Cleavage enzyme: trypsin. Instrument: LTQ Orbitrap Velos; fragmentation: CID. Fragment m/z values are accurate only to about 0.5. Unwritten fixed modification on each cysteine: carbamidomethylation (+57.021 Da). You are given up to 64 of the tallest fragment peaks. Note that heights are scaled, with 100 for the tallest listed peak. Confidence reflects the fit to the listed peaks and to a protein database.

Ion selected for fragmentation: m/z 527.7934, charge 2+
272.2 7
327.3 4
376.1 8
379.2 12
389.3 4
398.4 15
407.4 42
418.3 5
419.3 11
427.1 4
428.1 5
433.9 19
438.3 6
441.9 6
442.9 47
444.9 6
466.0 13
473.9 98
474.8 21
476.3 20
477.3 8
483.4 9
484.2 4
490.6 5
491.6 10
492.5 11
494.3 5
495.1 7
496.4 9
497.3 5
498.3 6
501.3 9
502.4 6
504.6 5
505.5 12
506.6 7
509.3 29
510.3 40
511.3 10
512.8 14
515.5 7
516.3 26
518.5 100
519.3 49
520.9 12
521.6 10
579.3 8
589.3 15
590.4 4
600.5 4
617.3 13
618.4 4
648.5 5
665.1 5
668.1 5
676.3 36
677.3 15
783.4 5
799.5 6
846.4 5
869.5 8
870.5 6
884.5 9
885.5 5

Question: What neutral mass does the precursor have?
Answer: 1053.572 Da, found by subtracting 1.00728 from the m/z and multiplying the difference by 2.

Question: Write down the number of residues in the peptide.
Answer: Number of residues: 10.

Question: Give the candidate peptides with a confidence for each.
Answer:
  AVAHSLGFPR - near certain, 99%

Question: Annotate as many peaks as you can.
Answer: {"272.2": "y2 +PR", "419.3": "y3 +F", "476.3": "y4 +G", "589.3": "y5 +L", "676.3": "y6 +S", "407.4": "y7²⁺ +H", "884.5": "y8 +A", "442.9": "y8²⁺", "492.5": "y9²⁺ +V", "379.2": "b4", "579.3": "b6 +SL", "783.4": "b8 +GF", "438.3": "a5", "518.5": "precursor-H2O²⁺", "477.3": "y4 iso1", "590.4": "y5 iso1", "677.3": "y6 iso1", "885.5": "y8 iso1"}

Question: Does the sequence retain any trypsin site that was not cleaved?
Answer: Missed sites: 0.